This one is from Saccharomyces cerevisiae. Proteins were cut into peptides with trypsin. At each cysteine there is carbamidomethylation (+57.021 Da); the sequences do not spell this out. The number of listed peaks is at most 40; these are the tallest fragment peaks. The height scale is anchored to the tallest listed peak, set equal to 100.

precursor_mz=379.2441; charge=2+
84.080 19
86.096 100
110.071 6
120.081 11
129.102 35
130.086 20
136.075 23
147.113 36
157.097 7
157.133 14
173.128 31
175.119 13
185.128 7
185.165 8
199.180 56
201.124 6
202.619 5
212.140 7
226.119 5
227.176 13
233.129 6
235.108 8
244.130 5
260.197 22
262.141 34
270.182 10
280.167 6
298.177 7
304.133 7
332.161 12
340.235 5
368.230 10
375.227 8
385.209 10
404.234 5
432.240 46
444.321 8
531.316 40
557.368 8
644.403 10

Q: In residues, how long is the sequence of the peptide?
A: Its length is 7 residues.

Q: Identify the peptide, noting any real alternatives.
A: SIPSIIK (probable, 90%)

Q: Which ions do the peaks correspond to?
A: 86.096 imm. L/I, 147.113 y1, 129.102 y1-H2O, 173.128 a2, 260.197 y2, 130.086 y1-NH3, 84.080 imm. K-NH3, 385.209 b4, 270.182 a3, 557.368 y5, 298.177 b3, 280.167 b3-H2O, 201.124 b2

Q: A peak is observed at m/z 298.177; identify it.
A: m/z 298.177 is identified as b3, representing the first 3 residues (SIP), charge 1+.